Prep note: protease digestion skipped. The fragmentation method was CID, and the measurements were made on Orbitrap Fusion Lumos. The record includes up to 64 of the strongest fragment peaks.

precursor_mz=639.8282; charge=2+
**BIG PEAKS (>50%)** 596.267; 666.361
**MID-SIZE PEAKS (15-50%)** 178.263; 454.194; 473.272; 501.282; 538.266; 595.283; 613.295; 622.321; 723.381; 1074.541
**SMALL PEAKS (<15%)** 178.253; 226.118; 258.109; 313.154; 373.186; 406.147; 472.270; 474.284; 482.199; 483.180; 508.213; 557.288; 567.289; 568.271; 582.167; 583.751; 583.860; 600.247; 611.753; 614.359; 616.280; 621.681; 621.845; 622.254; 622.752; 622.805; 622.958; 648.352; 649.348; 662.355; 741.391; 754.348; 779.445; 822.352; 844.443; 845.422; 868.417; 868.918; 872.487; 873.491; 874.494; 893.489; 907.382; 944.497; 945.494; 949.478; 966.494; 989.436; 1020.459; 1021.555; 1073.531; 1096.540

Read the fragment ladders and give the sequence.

For precursor m/z 639.8282 and charge 2+: neutral mass 1277.642 Da.

y ladder (C-terminus first), start = water + proton (19.018):
y2 313.154: +294.136 = perhaps F + F
y4 538.266: +225.112 = a gap that could be P + Q
y5 666.361: +128.095 = K
y6 779.445: +113.084 = L/I
y7 893.489: +114.044 = N
y8 1021.555: +128.066 = Q
Taking the last y ion from MH+ leaves 257.09 = a gap that could be E + Q

Start at 1.007 (a proton) and follow the b series from the N-terminus:
b2 258.109: +257.102 = a gap that could be A + W, or E + Q
b ion 613.295: +355.186 = a gap that this step does not resolve
b ion 741.391: +128.096 = K
b ion 966.494: +225.103 = a gap that could be P + Q
Taking water and the last b ion from MH+ leaves 294.14 = perhaps F + F

These steps get as far as {257.102}QNLK{225.103}{294.136}, leaving the gaps open. Read L as L or I.

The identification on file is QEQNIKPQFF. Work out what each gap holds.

- QE: calculated 257.101, observed 257.102
- PQ: calculated 225.111, observed 225.103
- FF: calculated 294.137, observed 294.136
The peptide's calculated mass is 1277.640 Da.

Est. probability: 0.99
Peak assignments:
* 666.361 = y(5)
* 596.267 = b(5)-NH3
* 538.266 = y(4)
* 595.283 = b(5)-H2O
* 613.295 = b(5)
* 501.282 = internal KPQF
* 723.381 = b(6)-H2O
* 483.180 = b(4)-NH3
* 313.154 = y(2)
* 557.288 = b(9) 2+
* 741.391 = b(6)
* 779.445 = y(6)
* 949.478 = b(8)-NH3
* 893.489 = y(7)
* 226.118 = internal PQ
* 1021.555 = y(8)
* 373.186 = internal PQF
* 966.494 = b(8)
* 567.289 = y(9)-NH3 2+
* 482.199 = b(4)-H2O
* 1096.540 = b(9)-NH3
* 258.109 = b(2)